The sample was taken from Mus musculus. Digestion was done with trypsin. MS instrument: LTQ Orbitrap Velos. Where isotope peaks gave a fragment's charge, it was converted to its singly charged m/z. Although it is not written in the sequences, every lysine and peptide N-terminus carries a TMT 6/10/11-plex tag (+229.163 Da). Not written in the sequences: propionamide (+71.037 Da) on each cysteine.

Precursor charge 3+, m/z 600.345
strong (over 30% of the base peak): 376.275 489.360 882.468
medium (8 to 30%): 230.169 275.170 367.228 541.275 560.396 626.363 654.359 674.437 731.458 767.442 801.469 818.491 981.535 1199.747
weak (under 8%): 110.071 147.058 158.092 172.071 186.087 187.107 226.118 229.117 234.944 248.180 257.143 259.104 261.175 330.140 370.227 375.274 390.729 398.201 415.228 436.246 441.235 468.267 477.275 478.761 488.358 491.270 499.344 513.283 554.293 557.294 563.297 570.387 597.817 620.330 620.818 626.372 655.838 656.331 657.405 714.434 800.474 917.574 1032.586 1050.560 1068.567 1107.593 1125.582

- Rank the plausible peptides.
  HCILDVSGNAIK - firm, 99%

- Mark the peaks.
  Imm-H = 110.071 | int. NA-CO = 158.092 | int. GN = 172.071 | int. NA = 186.087 | int. VS = 187.107 | int. LD = 229.117 | cleaved tag = 230.169 | int. SGN = 259.104 | int. SGNA = 330.140 | b1 = 367.228 | y1 = 376.275 | y2 = 489.360 | b6++ = 491.270 | a2 = 513.283 | b2 = 541.275 | b8-H2O++ = 554.293 | y3 = 560.396 | b8++ = 563.297 | a3 = 626.363 | b3 = 654.359 | b10++ = 655.838 | y4-NH3 = 657.405 | y4 = 674.437 | y5-NH3 = 714.434 | y5 = 731.458 | b4 = 767.442 | y6-H2O = 800.474 | y6-NH3 = 801.469 | y6 = 818.491 | b5 = 882.468 | b6 = 981.535 | y8 = 1032.586 | b7-H2O = 1050.560 | b7 = 1068.567 | b8 = 1125.582

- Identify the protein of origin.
  Disks large homolog 2 (Dlg2, Q91XM9), residues 753 to 764; it is shared, with other genes numbering 2.

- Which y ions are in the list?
  y1, y2, y3, y4, y5, y6 and y8.

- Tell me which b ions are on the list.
  b1, b2, b3, b4, b5, b6, b7, b8 and b10.